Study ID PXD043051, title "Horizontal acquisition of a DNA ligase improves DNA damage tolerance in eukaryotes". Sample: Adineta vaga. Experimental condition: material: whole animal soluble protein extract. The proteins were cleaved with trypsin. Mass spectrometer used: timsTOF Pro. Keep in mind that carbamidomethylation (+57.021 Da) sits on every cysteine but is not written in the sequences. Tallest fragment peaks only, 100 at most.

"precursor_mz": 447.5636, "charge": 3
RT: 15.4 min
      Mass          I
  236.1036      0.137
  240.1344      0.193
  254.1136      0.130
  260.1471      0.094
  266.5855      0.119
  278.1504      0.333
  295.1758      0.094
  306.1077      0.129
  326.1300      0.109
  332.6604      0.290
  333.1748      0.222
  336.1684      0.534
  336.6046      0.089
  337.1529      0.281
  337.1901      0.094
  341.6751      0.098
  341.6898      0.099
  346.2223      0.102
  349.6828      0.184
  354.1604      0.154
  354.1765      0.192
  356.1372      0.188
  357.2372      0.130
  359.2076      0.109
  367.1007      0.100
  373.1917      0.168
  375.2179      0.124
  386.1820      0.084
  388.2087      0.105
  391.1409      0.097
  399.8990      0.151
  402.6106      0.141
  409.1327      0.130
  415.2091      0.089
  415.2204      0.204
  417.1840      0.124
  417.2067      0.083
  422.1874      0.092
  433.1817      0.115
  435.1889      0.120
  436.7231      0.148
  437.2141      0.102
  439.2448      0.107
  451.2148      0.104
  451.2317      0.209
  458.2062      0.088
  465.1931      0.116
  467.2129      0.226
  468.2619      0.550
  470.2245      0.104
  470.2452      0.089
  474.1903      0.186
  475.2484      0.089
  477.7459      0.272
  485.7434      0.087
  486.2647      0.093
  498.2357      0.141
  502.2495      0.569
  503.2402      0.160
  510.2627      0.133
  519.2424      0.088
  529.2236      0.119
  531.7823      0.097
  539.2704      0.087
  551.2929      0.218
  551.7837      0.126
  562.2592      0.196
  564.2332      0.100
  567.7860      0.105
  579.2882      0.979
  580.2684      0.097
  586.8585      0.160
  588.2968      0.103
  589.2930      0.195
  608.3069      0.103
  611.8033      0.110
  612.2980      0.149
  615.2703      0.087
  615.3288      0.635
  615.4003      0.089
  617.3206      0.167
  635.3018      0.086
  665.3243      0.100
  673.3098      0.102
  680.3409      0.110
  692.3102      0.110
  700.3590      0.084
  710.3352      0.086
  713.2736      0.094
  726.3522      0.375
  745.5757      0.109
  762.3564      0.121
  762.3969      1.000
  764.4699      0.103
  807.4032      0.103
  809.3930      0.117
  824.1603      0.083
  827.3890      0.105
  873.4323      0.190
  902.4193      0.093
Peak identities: 278.15 y2; 415.21 y3; 502.25 y4; 615.33 y5; 762.40 y6; 240.13 b2; 354.18 b3; 451.23 b4; 579.29 b5; 726.35 b6; 373.19 y6-NH3 2+; 873.43 y7-NH3; 436.72 y7-H2O 2+; 437.21 y7-NH3 2+; 485.74 y8-NH3 2+; 336.17 b3-H2O; 337.15 b3-NH3; 562.26 b5-NH3; 551.29 a5; 356.14 int SHM
Proposed peptide: (-18.01)-EKNPQFLSHMK
Estimated confidence: medium
Measured neutral mass: 1339.669 Da